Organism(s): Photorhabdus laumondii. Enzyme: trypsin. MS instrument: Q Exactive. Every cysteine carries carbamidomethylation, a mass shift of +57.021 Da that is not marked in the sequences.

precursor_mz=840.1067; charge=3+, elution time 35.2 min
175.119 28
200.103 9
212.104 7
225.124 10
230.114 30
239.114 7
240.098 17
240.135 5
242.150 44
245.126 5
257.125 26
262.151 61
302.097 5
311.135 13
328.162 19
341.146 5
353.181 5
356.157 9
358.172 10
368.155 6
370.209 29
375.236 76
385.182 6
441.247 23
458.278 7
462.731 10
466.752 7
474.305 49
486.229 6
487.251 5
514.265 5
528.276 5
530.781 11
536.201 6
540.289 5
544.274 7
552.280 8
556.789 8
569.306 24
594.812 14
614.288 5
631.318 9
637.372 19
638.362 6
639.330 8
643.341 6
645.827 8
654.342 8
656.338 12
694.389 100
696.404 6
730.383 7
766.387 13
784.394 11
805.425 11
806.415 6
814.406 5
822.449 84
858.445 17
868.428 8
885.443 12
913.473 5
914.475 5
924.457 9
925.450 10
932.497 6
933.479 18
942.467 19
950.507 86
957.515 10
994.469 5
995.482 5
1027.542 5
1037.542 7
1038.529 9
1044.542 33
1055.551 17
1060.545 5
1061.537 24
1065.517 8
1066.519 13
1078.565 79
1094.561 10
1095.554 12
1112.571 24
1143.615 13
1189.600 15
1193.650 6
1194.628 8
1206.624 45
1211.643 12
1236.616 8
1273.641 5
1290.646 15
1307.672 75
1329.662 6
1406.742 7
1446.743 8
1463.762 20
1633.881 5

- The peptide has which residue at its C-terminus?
  Arginine [R].

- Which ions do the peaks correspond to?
  175.119 [y(1)], 262.151 [y(2)], 375.236 [y(3)], 474.305 [y(4)], 637.372 [y(5)], 694.389 [y(6)], 822.449 [y(7)], 950.507 [y(8)], 1078.565 [y(9)], 1206.624 [y(10)], 1307.672 [y(11)], 654.342 [y(11)(2+)], 1406.742 [y(12)], 1463.762 [y(13)], 1633.881 [y(15)], 242.150 [b(2)], 370.209 [b(3)], 441.247 [b(4)], 569.306 [b(5)], 656.338 [b(6)], 784.394 [b(7)], 885.443 [b(8)], 942.467 [b(9)], 1055.551 [b(10)], 1112.571 [b(11)], 1211.643 [b(12)], 245.126 [y(2)-17], 805.425 [y(7)-17], 932.497 [y(8)-18], 933.479 [y(8)-17], 466.752 [y(8)-18(2+)], 1061.537 [y(9)-17], 530.781 [y(9)-18(2+)], 1189.600 [y(10)-17], 594.812 [y(10)-18(2+)], 1290.646 [y(11)-17], 645.827 [y(11)-17(2+)], 1446.743 [y(13)-17], 225.124 [b(2)-17], 353.181 [b(3)-17], 552.280 [b(5)-17], 766.387 [b(7)-18], 924.457 [b(9)-18], 1037.542 [b(10)-18], 1038.529 [b(10)-17], 1094.561 [b(11)-18], 1095.554 [b(11)-17], 914.475 [a(9)], 1027.542 [a(10)], 200.103 [int(QA)], 212.104 [int(QT-18)], 230.114 [int(QT)], 257.125 [int(QQ)], 328.162 [int(QQA)], 358.172 [int(TQQ)], 385.182 [int(QQQ)], 486.229 [int(TQQQ)], 806.415 [y(7)-17+i], 925.450 [b(9)-18+i]

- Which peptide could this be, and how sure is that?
  - LQQAQSQTGLGVTQQQQGYVLSR [very strong]

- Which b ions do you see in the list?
  b2, b3, b4, b5, b6, b7, b8, b9, b10, b11 and b12.

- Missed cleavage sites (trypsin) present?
  No missed sites.

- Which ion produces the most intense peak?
  m/z 694.389, ion y(6), the last 6 residues (GYVLSR), charge 1+.

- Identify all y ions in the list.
  y1, y2, y3, y4, y5, y6, y7, y8, y9, y10, y11, y12, y13 and y15.